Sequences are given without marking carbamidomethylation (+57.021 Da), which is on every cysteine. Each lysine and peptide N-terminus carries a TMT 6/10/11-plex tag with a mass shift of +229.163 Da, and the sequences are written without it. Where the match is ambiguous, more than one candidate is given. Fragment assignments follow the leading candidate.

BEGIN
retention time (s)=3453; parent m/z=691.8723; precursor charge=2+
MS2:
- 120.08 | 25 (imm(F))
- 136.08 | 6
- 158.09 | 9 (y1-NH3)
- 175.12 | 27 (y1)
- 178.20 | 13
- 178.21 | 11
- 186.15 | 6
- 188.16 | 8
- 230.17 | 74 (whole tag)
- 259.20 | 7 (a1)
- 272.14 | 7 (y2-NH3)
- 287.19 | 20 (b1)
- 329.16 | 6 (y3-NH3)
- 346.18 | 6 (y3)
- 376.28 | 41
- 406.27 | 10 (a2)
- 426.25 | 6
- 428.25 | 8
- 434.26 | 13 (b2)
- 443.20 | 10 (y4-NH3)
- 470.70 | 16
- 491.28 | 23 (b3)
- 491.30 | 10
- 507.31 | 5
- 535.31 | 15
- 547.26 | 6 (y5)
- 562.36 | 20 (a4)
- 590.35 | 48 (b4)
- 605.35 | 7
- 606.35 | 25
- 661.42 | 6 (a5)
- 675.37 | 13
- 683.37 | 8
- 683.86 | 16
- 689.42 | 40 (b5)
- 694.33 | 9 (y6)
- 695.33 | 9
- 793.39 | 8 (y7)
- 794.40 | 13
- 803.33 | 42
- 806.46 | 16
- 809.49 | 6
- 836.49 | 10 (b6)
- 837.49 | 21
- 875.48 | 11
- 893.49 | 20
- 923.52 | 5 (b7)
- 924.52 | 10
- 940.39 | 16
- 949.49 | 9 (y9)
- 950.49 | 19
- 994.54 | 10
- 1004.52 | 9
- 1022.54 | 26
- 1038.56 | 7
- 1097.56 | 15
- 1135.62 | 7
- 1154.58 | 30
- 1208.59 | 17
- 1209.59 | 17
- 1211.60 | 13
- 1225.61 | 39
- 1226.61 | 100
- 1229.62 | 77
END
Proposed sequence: GFGVVFSNGNR (99%)
Chemical formula: C59[13C]4H96N17[15N]O17; Calculated monoisotopic mass: 1381.7305 Da; Intensity explained: 34%; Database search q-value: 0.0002; Residues the ladder does not order: G9-N10

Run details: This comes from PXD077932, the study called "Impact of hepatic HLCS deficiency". Sample from Mus musculus. Conditions of this sample: run type: fraction series; material: liver; genotype: Hlcs floxed; time: 24 h fasted; tmt mix: eGFP-injected control and iCre-injected Hlcs liver knockout; fraction: 10. For digestion, trypsin was used. MS2 spectra: HCD, acquired on Orbitrap Fusion Lumos.